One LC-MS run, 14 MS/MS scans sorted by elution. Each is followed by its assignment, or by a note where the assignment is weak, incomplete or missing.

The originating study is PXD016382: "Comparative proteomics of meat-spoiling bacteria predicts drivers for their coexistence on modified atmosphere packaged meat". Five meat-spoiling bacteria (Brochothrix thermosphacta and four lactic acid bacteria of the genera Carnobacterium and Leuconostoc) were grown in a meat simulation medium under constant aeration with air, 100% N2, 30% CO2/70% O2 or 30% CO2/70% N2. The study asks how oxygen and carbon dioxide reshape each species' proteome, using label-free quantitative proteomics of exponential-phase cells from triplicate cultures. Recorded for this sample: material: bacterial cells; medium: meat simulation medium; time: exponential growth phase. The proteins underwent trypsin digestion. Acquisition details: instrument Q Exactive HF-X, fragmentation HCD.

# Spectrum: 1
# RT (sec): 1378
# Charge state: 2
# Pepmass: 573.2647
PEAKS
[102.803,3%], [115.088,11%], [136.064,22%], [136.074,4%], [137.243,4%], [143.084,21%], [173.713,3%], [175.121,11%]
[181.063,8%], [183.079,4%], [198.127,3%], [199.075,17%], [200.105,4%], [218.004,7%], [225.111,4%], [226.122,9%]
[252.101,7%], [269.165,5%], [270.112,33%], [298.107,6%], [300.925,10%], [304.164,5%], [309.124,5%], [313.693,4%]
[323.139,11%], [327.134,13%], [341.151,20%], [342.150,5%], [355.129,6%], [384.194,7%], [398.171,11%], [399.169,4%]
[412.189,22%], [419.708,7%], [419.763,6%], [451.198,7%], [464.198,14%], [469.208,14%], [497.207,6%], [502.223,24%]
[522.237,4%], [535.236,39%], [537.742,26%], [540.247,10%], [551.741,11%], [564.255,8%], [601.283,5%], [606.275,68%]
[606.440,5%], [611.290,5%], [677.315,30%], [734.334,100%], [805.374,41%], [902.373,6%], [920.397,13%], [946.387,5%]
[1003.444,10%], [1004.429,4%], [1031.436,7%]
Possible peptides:
  AAT[Dehydrated]DAGAAAC[Carbamidomethyl]ER 0.85
  anything else 0.15
Share of listed intensity explained: 79%
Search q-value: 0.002
Precursor neutral mass: 1144.515 Da
Annotation: 115.088 (a_2), 143.084 (b_2), 175.121 (y_1), 181.063 (int T[Dehydrated]D-H2O), 198.127 (a_3), 199.075 (int T[Dehydrated]D), 200.105 (int AGA), 226.122 (b_3), 252.101 (int AT[Dehydrated]D-H2O), 270.112 (int AT[Dehydrated]D), 304.164 (y_2), 323.139 (b_4-H2O), 327.134 (int T[Dehydrated]DAG), 341.151 (b_4), 384.194 (a_5), 412.189 (b_5), 451.198 (b_6-H2O), 464.198 (y_3), 469.208 (b_6), 502.223 (y_10++), 522.237 (b_7-H2O), 535.236 (y_4), 537.742 (y_11++), 540.247 (b_7), 564.255 (parent-H2O++), 606.275 (y_5), 611.290 (b_8), 677.315 (y_6), 734.334 (y_7), 805.374 (y_8), 920.397 (y_9), 1003.444 (y_10)

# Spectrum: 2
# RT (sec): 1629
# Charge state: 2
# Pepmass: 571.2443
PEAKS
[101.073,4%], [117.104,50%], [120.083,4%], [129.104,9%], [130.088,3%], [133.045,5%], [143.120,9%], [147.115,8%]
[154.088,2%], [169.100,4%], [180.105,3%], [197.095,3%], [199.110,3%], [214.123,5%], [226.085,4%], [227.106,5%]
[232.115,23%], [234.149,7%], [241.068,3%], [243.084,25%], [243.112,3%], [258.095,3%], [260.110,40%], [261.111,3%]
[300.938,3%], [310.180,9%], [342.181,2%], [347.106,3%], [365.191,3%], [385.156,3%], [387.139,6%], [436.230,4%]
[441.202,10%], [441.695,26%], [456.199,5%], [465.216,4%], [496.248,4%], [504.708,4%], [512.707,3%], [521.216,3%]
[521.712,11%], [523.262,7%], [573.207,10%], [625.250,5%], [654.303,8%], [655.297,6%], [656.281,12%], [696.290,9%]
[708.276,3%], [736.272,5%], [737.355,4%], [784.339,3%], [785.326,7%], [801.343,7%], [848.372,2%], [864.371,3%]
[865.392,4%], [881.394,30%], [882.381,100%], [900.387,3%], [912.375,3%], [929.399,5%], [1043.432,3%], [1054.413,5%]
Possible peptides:
  VC[Carbamidomethyl]PEC[Carbamidomethyl]GQ[Deamidated]YK 0.95
Share of listed intensity explained: 52%
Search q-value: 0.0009
Precursor neutral mass: 1140.474 Da
Annotation: 129.104 (y_1-H2O), 130.088 (y_1-NH3), 133.045 (imm. C(cam)), 147.115 (y_1), 199.110 (int PE-CO), 227.106 (int PE), 232.115 (a_2), 258.095 (int C[Carbamidomethyl]P), 260.110 (b_2), 310.180 (y_2), 347.106 (int EC[Carbamidomethyl]G), 387.139 (int C[Carbamidomethyl]PE), 441.695 (y_7++), 496.248 (y_4), 512.707 (y_8-H2O++), 521.712 (y_8++), 573.207 (int PEC[Carbamidomethyl]GQ[Deamidated]), 656.281 (y_5), 736.272 (int PEC[Carbamidomethyl]GQ[Deamidated]Y), 785.326 (y_6), 864.371 (y_7-H2O), 882.381 (y_7)

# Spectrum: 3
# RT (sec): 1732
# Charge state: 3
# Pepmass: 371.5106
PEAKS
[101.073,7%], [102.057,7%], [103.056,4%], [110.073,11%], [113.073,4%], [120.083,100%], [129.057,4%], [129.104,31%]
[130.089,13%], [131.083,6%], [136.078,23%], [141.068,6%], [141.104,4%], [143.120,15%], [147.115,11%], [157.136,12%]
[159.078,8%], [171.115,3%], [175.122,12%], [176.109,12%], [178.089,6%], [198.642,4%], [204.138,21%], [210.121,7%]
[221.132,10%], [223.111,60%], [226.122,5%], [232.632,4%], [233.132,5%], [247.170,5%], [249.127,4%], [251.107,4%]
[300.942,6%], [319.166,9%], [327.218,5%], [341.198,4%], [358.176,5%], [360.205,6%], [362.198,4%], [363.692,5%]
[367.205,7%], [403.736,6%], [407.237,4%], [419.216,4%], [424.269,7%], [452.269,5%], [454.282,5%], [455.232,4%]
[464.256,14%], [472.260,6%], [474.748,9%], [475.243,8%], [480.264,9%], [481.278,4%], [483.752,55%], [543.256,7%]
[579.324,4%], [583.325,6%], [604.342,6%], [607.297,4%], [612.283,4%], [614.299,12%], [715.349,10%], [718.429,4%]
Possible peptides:
  SYFTGTHN[Deamidated]GK 0.99
Share of listed intensity explained: 51%
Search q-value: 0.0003
Precursor neutral mass: 1111.510 Da
Annotation: 110.073 (imm. H), 120.083 (imm. F), 129.104 (y_1-H2O), 130.089 (y_1-NH3), 131.083 (int TG-CO), 136.078 (imm. Y), 141.068 (int TG-H2O), 147.115 (y_1), 159.078 (int TG), 204.138 (y_2), 221.132 (int FT-CO), 223.111 (a_2), 249.127 (int FT), 251.107 (b_2), 319.166 (y_3), 358.176 (y_7++), 614.299 (y_6), 715.349 (y_7)

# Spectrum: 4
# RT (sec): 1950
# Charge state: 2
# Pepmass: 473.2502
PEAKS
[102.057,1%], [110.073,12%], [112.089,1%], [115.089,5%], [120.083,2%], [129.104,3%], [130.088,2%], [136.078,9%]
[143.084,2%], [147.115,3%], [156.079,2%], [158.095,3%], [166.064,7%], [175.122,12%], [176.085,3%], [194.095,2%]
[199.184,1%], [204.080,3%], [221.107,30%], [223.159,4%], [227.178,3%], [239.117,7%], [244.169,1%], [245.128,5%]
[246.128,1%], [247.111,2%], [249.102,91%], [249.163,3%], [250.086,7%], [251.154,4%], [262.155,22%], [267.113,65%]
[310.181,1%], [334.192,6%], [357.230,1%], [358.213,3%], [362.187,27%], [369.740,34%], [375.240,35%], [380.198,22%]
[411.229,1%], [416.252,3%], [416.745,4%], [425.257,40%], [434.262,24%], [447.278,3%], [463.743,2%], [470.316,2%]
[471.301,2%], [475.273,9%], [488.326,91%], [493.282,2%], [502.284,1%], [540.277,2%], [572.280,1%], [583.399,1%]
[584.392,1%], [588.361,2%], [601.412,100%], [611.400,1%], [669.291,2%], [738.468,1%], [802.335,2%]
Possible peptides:
  QYIETYK at M+1 0.45
  anything else 0.55
Precursor neutral mass: 944.486 Da (M+1 peak)
Annotation: 130.088 (y_1-NH3), 136.078 (imm. Y), 147.115 (y_1), 310.181 (y_2), 411.229 (y_3), 463.743 (parent-H2O++), 540.277 (y_4)

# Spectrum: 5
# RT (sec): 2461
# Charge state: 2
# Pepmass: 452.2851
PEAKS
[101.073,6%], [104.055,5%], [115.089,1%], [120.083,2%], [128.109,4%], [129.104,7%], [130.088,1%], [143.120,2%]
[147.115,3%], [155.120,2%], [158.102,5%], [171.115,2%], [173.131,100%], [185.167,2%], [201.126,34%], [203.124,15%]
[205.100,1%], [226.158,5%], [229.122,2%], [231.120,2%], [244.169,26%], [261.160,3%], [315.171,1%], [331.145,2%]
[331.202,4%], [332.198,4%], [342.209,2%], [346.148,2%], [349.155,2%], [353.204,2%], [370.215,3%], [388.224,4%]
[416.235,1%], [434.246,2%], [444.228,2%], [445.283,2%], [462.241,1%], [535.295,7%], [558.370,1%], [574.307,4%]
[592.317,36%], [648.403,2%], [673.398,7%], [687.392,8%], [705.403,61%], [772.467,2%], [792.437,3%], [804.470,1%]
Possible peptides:
  AAITTVLSK 0.25
  anything else 0.75
Precursor neutral mass: 902.556 Da
Annotation: 115.089 (a_2), 130.088 (y_1-NH3), 147.115 (y_1), 648.403 (y_6)

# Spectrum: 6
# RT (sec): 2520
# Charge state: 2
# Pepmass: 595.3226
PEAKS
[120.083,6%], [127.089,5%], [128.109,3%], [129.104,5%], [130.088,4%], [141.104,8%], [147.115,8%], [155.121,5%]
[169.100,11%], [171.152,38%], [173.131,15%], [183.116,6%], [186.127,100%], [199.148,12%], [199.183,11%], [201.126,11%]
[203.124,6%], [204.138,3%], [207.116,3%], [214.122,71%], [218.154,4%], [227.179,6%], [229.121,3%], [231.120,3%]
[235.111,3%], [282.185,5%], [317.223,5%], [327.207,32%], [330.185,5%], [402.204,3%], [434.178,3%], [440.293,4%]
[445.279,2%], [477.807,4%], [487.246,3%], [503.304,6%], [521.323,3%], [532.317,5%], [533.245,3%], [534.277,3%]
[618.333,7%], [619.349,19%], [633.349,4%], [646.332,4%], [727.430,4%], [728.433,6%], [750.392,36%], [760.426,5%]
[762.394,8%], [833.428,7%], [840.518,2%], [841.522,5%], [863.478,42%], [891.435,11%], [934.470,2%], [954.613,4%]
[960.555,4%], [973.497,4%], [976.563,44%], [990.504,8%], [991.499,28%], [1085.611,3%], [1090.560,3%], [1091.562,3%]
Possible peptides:
  VVGTSQN[Deamidated]GWLK 0.95
Share of listed intensity explained: 19%
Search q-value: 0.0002
Precursor neutral mass: 1188.631 Da
Annotation: 129.104 (y_1-H2O), 130.088 (y_1-NH3), 147.115 (y_1), 171.152 (a_2), 199.148 (b_2), 487.246 (y_9-H2O++), 503.304 (y_4), 618.333 (y_5), 833.428 (y_7), 934.470 (y_8), 973.497 (y_9-H2O), 991.499 (y_9), 1090.560 (y_10), 1091.562 (y_10 iso1)

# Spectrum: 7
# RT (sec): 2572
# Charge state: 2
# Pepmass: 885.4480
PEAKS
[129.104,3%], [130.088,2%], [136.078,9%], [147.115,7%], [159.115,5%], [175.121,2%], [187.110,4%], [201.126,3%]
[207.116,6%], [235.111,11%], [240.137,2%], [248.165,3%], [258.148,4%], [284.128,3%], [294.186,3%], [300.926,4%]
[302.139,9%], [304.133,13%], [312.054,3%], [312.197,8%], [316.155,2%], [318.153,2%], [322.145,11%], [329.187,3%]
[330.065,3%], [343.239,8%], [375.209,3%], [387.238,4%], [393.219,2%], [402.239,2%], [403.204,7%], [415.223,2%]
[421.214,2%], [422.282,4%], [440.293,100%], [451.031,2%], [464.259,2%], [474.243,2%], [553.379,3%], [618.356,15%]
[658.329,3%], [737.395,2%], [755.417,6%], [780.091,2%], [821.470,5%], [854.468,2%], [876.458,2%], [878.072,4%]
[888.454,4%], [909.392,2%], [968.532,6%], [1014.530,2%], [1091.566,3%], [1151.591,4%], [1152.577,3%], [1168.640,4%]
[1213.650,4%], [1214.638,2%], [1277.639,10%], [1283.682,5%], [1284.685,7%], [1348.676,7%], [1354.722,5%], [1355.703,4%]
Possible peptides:
  YASVAGENM[Oxidation]NYIPPVK at M+1 0.99
Share of listed intensity explained: 63%
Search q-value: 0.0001
Precursor neutral mass: 1768.881 Da (M+1 peak)
Annotation: 129.104 (y_1-H2O), 130.088 (y_1-NH3), 136.078 (imm. Y), 147.115 (y_1), 159.115 (int SV-CO), 187.110 (int SV), 207.116 (a_2), 235.111 (b_2), 240.137 (int ASV-H2O), 258.148 (int ASV), 294.186 (int PPV), 304.133 (b_3-H2O), 322.145 (b_3), 329.187 (int ASVA), 343.239 (y_3), 393.219 (a_4), 403.204 (b_4-H2O), 421.214 (b_4), 422.282 (y_4-H2O), 440.293 (y_4), 474.243 (b_5-H2O), 553.379 (y_5), 1091.566 (y_9), 1277.639 (y_11), 1284.685 (y_12-CH4SO), 1348.676 (y_12)

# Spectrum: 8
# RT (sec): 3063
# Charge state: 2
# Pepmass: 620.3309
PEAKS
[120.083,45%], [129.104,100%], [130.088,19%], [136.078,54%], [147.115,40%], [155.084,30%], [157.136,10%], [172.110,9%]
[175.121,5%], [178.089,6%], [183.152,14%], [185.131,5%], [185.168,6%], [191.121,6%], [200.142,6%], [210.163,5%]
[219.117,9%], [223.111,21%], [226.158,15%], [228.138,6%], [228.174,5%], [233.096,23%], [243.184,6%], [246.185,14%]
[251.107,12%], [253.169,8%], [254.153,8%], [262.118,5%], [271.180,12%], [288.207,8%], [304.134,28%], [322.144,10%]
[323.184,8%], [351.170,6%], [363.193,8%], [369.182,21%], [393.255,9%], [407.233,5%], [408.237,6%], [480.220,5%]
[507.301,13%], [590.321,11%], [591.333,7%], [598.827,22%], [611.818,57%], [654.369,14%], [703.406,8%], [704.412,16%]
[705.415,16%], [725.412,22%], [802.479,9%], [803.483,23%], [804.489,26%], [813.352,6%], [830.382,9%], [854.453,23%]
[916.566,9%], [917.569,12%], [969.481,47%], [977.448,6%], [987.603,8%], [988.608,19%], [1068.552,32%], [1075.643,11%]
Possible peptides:
  [Carbamyl]-KVDEAFNFVK 0.90
Share of listed intensity explained: 50%
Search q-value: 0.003
Precursor neutral mass: 1238.647 Da
Annotation: 120.083 (imm. F), 129.104 (y_1-H2O), 130.088 (y_1-NH3), 147.115 (y_1), 172.110 (b_1), 228.174 (y_2-H2O), 243.184 (a_2), 246.185 (y_2), 253.169 (b_2-H2O), 254.153 (b_2-NH3), 271.180 (b_2), 369.182 (b_3-NH3), 393.255 (y_3), 507.301 (y_4), 611.818 (parent-NH3++), 654.369 (y_5), 725.412 (y_6), 830.382 (b_7-NH3), 854.453 (y_7), 969.481 (y_8), 977.448 (b_8-NH3), 1068.552 (y_9)

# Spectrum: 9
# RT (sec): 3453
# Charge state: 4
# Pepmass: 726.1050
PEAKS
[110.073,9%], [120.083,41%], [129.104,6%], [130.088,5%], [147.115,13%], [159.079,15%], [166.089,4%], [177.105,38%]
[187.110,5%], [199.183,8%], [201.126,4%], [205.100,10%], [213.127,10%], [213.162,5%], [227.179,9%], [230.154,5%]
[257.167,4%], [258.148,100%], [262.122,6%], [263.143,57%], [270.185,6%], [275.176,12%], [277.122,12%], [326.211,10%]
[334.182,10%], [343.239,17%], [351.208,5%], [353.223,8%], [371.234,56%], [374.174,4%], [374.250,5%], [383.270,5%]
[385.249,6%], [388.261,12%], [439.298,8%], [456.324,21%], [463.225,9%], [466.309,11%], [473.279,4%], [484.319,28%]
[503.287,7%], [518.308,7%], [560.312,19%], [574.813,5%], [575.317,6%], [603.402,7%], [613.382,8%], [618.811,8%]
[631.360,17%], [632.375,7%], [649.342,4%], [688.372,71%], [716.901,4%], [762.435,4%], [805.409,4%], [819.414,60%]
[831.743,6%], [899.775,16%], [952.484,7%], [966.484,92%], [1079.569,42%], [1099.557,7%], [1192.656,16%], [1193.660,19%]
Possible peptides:
  GFGFIEREDGD[Dehydrated]DVFVHFSAIQSDGFK 0.10
  GFGFIEREDGDD[Dehydrated]VFVHFSAIQSDGFK 0.10
  GFGFIERED[Dehydrated]GDDVFVHFSAIQSDGFK 0.10
  anything else 0.70
The fragments leave the site open.
Precursor neutral mass: 2900.391 Da
Annotation under the best match: 110.073 (imm. H), 120.083 (imm. F), 129.104 (y_1-H2O), 130.088 (y_1-NH3), 147.115 (y_1), 177.105 (a_2), 205.100 (b_2), 262.122 (b_3), 334.182 (y_3-NH3), 351.208 (y_3), 618.811 (y_11++), 831.743 (y_22+++), 899.775 (y_24+++), 952.484 (y_9), 1099.557 (y_10)

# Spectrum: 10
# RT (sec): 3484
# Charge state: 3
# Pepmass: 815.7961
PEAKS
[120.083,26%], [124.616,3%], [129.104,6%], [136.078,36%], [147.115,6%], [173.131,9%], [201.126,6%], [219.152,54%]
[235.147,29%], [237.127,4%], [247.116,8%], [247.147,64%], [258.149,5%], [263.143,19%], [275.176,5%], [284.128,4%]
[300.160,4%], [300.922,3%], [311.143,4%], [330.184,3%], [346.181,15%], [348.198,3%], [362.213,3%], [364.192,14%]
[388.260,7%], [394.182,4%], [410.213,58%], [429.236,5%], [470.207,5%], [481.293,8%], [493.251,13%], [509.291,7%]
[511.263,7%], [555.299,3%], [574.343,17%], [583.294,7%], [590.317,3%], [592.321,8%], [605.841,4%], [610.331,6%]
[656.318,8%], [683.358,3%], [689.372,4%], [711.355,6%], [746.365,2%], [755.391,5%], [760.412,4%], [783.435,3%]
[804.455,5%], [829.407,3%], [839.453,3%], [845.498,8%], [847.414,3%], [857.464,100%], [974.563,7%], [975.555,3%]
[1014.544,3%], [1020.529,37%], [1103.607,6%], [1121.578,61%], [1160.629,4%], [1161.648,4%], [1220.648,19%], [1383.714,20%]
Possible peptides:
  LGTMEKPASVLTIEGLTLDQVTK at M+1 0.55
  anything else 0.45
Precursor neutral mass: 2444.366 Da (M+1 peak)
Annotation: 129.104 (y_1-H2O), 147.115 (y_1), 590.317 (y_5), 605.841 (b_12-H2O++), 804.455 (y_7), 974.563 (y_9), 1014.544 (b_10), 1103.607 (y_10)

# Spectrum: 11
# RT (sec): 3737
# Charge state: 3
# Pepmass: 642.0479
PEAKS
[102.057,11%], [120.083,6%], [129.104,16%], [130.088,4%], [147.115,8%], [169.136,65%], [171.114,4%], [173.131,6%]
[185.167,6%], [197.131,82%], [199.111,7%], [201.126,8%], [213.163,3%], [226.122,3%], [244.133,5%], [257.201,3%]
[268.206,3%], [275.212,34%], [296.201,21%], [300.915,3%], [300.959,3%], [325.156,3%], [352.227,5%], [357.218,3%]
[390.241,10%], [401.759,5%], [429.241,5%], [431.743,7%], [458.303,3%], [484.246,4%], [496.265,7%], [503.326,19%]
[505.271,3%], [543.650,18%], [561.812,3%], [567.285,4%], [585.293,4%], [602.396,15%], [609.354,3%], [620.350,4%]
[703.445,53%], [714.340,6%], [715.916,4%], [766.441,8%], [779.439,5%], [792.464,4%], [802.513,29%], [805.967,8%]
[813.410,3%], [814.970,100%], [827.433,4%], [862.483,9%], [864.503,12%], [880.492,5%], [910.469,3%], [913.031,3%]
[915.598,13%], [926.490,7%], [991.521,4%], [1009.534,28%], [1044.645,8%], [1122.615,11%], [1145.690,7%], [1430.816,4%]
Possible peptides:
  VPVPTGS[Formyl]LTELVTVLDKK 0.75
  anything else 0.25
Precursor neutral mass: 1923.122 Da
Annotation: 102.057 (imm. E), 129.104 (y_1-H2O), 130.088 (y_1-NH3), 147.115 (y_1), 169.136 (a_2), 171.114 (int PT-CO), 173.131 (int VT-CO), 185.167 (int LV-CO), 197.131 (b_2), 199.111 (int PT), 201.126 (int VT), 213.163 (int LV), 244.133 (int DK), 257.201 (y_2-H2O), 268.206 (a_3), 275.212 (y_2), 296.201 (b_3), 352.227 (y_6++), 357.218 (int LDK), 390.241 (y_3), 401.759 (y_7++), 429.241 (int TVLD), 458.303 (y_8++), 484.246 (int PTGS[Formyl]L), 503.326 (y_4), 543.650 (y_15+++), 567.285 (int PVPTGS[Formyl]), 585.293 (int PTGS[Formyl]LT), 602.396 (y_5), 703.445 (y_6), 715.916 (y_13++), 766.441 (y_14++), 779.439 (b_8), 802.513 (y_7), 805.967 (y_15-H2O++), 814.970 (y_15++), 862.483 (b_9-H2O), 864.503 (y_16++), 880.492 (b_9), 913.031 (y_17++), 915.598 (y_8), 991.521 (b_10-H2O), 1009.534 (b_10), 1044.645 (y_9), 1122.615 (b_11), 1145.690 (y_10), 1430.816 (y_13)

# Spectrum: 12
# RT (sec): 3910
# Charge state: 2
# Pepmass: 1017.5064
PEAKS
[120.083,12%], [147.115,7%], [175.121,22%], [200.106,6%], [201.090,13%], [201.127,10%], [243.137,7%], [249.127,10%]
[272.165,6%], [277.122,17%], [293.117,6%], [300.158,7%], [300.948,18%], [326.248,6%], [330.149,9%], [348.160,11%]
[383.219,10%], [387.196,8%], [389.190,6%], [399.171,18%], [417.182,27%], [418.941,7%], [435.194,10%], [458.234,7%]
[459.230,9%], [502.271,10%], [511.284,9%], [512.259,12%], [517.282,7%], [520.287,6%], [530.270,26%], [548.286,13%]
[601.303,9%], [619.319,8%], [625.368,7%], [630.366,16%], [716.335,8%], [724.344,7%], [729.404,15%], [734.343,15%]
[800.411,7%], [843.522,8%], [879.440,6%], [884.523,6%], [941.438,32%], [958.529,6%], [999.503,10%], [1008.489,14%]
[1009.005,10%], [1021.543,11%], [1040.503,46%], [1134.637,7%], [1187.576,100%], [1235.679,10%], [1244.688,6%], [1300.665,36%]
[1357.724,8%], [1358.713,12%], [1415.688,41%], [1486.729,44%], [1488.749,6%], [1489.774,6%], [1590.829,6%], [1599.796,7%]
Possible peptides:
  EFASLADIFVN[Ammonia-loss]DAFGAAHR 0.70
  anything else 0.30
Precursor neutral mass: 2032.998 Da
Annotation: 120.083 (imm. F), 175.121 (y_1), 200.106 (int GAA), 201.127 (int SL), 249.127 (a_2), 272.165 (int ASL), 277.122 (b_2), 300.158 (int LAD), 330.149 (b_3-H2O), 348.160 (b_3), 383.219 (y_3), 387.196 (int SLAD), 417.182 (b_4-H2O), 435.194 (b_4), 511.284 (y_5), 520.287 (a_5), 530.270 (b_5-H2O), 548.286 (b_5), 601.303 (b_6-H2O), 619.319 (b_6), 716.335 (b_7-H2O), 734.343 (b_7), 800.411 (y_15++), 879.440 (y_17++), 941.438 (y_9), 1008.489 (parent-H2O++), 1040.503 (y_10), 1187.576 (y_11), 1300.665 (y_12), 1415.688 (y_13), 1486.729 (y_14), 1599.796 (y_15)

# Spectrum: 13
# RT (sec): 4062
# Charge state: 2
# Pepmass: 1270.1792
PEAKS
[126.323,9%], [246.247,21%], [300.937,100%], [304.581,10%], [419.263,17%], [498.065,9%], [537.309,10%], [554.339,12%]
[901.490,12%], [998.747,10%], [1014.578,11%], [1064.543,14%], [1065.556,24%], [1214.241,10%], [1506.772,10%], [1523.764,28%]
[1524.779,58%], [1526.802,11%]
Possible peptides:
  ALGQALFAELPQAYPFVC[Carbamidomethyl]LDSVK at M+2 0.55
  anything else 0.45
Precursor neutral mass: 2538.344 Da (M+2 peak)
Annotation: 537.309 (b_6-NH3), 554.339 (b_6), 901.490 (b_9), 1014.578 (b_10), 1064.543 (y_9), 1506.772 (y_13-NH3), 1523.764 (y_13), 1524.779 (y_13 iso1)

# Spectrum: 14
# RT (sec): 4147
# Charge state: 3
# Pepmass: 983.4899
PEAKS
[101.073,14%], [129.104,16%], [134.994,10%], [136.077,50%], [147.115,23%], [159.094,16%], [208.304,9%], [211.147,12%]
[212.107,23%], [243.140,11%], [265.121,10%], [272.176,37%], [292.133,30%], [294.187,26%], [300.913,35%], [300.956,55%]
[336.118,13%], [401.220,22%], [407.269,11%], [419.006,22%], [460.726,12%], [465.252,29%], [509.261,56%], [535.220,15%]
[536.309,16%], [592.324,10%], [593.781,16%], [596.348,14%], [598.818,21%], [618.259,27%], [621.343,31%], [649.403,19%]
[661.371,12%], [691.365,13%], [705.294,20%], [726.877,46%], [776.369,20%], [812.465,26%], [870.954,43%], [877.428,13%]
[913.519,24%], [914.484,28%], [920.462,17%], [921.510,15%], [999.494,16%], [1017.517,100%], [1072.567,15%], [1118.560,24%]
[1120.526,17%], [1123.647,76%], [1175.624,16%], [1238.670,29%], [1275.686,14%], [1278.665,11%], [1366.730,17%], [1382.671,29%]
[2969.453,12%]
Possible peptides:
  GDYQAQLTGWSPNYQDPLTYLEIFK at M+1 0.99
Share of listed intensity explained: 39%
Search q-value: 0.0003
Precursor neutral mass: 2947.448 Da (M+1 peak)
Annotation: 101.073 (imm. Q), 129.104 (y_1-H2O), 136.077 (imm. Y), 147.115 (y_1), 159.094 (imm. W), 294.187 (y_2), 336.118 (b_3), 407.269 (y_3), 535.220 (b_5), 536.309 (y_4), 618.259 (int PNYQD), 649.403 (y_5), 776.369 (b_7), 812.465 (y_6), 870.954 (y_14++), 877.428 (b_8), 913.519 (y_7), 914.484 (y_15++), 1120.526 (b_10), 1123.647 (y_9), 1238.670 (y_10), 1366.730 (y_11)